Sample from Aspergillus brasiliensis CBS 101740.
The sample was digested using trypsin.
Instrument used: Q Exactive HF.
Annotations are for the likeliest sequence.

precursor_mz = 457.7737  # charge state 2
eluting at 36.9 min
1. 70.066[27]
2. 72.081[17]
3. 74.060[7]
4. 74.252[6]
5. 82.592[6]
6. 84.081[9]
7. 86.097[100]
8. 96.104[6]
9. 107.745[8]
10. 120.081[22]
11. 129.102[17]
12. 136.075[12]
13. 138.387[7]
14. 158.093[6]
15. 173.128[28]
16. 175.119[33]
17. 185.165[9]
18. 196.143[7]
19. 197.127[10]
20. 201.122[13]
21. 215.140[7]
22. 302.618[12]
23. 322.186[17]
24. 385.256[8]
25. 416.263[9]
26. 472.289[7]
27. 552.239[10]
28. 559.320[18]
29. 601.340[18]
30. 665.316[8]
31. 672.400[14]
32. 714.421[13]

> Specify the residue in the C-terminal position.
R = arginine.

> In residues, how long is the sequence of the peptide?
9 residues long.

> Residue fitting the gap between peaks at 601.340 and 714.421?
The residue matching the gap of 113.081 is leucine or isoleucine (L/I), residue mass 113.084.

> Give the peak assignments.
y(1) +R (175.119); y(4) +GLA (416.263); y(6) +NA (601.340); y(7) +I (714.421); b(2) +SL (201.122); y(1)-NH3 (158.093); a(2) (173.128); immonium L/I (86.097)

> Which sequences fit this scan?
SLINAGLAR
Match probability: 0.98
Lower-ranked matches: none

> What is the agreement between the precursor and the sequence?
Compared with the calculated m/z (457.7745), the error amounts to -1.8 ppm.